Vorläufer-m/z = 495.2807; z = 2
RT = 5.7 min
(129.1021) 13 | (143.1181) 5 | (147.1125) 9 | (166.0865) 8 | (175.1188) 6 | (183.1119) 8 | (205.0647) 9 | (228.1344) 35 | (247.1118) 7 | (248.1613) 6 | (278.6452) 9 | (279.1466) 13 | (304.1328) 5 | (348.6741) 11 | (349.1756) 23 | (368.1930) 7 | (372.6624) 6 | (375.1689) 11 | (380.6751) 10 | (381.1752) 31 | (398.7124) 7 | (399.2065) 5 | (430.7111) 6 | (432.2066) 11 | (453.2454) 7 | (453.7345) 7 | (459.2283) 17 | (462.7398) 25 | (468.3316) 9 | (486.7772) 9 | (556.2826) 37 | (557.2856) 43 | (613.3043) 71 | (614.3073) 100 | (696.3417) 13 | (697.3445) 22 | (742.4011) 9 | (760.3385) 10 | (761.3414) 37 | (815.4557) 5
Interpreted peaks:
147.1125	y1
248.1613	y2
468.3316	b4
742.4011	b6
129.1021	y1-H2O
815.4557	y7-H2O
486.7772	precursor-NH3^2
Proposed peptide: RVIVC[Carbamidomethyl]NTK
Est. probability: 90%
Chemical formula: C41H76N14O12S
Monoisotopic mass: 988.5488 Da
Bond coverage: 3 of 7
Measured neutral mass: 988.547 Da
Order not shown by the fragments: R1-V4, C5-N6

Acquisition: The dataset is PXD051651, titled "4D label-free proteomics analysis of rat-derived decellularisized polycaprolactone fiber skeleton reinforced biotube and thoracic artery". The biological material was derived from Rattus norvegicus. Decellularized scaffolds trypsin-digested; peptides separated on EASY-nLC 1000 nano-UHPLC, NSI ionization, analysed label-free (4D) on Orbitrap Exploris 480. Sample details: material: decellularized polycaprolactone fiber reinforced biotube. enzyme=trypsin. Which fragmentation method? HCD.